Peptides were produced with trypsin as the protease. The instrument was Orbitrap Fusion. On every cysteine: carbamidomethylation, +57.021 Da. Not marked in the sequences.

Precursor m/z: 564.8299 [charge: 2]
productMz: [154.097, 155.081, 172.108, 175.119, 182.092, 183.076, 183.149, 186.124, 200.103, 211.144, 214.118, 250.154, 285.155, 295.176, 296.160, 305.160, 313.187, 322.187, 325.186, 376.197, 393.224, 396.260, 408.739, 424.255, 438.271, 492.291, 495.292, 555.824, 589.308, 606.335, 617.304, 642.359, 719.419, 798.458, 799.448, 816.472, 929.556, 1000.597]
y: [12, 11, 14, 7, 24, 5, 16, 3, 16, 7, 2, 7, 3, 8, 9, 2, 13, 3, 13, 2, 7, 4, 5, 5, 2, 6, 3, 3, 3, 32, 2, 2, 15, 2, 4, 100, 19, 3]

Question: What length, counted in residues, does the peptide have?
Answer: A total of 10 residues.

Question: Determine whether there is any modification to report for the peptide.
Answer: The answer is no.

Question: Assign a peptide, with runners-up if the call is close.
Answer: QALPINVAFR (prob. 99%)

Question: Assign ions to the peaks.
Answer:
y1	175.119
y2	322.187
y3	393.224
y4	492.291
y5	606.335
y6	719.419
y7	816.472
y7 2+	408.739
y8	929.556
y9	1000.597
b2	200.103
b3	313.187
y2-NH3	305.160
y3-NH3	376.197
y5-NH3	589.308
y7-NH3	799.448
b2-H2O	182.092
b2-NH3	183.076
b3-H2O	295.176
b3-NH3	296.160
a2	172.108
p-H2O 2+	555.824
internal LP-CO	183.149
internal NV-CO	186.124
internal LP	211.144
internal NV	214.118
internal NVA	285.155
internal PIN	325.186
internal PINV	424.255
internal LPIN	438.271
internal PINVA	495.292
internal PINVAF	642.359

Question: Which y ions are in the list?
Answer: y1, y2, y3, y4, y5, y6, y7, y8 and y9.

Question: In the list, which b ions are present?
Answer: b2 and b3.